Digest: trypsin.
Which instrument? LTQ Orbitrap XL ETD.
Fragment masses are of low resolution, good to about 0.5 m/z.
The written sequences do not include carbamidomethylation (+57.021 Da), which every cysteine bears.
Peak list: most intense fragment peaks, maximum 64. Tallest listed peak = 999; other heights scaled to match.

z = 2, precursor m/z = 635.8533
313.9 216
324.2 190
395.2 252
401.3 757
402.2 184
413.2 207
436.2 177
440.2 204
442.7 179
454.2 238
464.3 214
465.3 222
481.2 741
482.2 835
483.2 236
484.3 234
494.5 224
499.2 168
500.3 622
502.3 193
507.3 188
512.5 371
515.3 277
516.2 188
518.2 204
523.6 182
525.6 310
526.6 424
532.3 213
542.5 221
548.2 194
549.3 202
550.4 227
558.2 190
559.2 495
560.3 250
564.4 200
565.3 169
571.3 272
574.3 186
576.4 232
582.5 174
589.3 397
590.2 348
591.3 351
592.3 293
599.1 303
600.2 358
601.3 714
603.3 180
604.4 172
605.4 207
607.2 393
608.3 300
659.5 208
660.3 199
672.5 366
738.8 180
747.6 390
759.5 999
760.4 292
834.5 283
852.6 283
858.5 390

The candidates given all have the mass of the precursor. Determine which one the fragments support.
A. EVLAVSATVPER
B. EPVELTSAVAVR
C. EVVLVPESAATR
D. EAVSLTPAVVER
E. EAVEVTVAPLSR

A fits best.

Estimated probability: 0.99
Explained peaks:
b3-H2O+: 324.2
b4-H2O+: 395.2
y3+: 401.3
y3+ isotope: 402.2
b4+: 413.2
y9++: 465.3
y4+: 500.3
y5+: 601.3
y6+: 672.5
y7+: 759.5
y7+ isotope: 760.4
b9-H2O+: 852.6
y8+: 858.5